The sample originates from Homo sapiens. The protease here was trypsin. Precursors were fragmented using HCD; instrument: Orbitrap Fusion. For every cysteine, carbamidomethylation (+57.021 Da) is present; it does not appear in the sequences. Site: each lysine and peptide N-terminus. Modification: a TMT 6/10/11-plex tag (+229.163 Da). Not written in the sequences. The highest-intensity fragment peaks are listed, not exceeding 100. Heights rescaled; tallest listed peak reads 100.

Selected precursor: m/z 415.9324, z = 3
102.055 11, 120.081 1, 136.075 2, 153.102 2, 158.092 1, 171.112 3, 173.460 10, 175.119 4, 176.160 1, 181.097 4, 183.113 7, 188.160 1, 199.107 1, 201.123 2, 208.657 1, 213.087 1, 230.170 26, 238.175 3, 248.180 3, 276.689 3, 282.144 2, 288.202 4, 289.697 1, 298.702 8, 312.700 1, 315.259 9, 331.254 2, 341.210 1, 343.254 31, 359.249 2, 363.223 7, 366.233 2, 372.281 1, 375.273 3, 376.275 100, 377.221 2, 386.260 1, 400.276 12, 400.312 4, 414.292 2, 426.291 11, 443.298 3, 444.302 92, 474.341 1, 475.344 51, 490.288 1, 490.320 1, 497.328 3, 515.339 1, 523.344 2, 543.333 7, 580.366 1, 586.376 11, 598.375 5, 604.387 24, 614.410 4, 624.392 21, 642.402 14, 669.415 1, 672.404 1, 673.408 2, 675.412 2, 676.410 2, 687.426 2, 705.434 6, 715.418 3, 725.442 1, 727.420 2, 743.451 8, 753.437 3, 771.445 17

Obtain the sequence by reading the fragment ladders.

The precursor m/z of 415.9324 at charge 3+ translates to a neutral mass of 1244.775 Da.

y fragments, read from the C-terminus, starting with one water and one proton (19.018):
y1 376.275: +357.257 = K(+229.16)
y2 475.344: +99.069 = V
y3 604.387: +129.043 = E
y4 705.434: +101.047 = T
Difference between MH+ and the last y ion: 540.35 = a stretch of undetermined residues

b series, N-terminal end first, starting from the mass of a proton (1.007):
b1 343.254: +342.247 = L/I with the terminal +229.16
b2 444.302: +101.048 = T
b4 642.402: +198.100 = a mass that would fit P + T
b5 771.445: +129.043 = E
Subtracting water and the last b ion from MH+: 456.33 = a mass that would fit K(+229.16) + V

Given the precursor mass, the b ion at 444.302 and the y ion at 705.434 break bonds that are 97.05 apart: P

For the matched peptide, LTPTEVK, the calculated mass is 1244.775 Da. These steps cannot tell L from I.

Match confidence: firm
Peak annotations:
102.055  imm. E
171.112  TP-CO internal
181.097  TP-H2O internal
199.107  TP internal
230.170  tag ion
238.175  y2++
315.259  a1+
343.254  b1+
359.249  y1-NH3+
376.275  y1+
426.291  b2-H2O+
444.302  b2+
475.344  y2+
523.344  b3-H2O+
586.376  y3-H2O+
604.387  y3+
614.410  a4+
624.392  b4-H2O+
642.402  b4+
687.426  y4-H2O+
705.434  y4+
743.451  a5+
753.437  b5-H2O+
771.445  b5+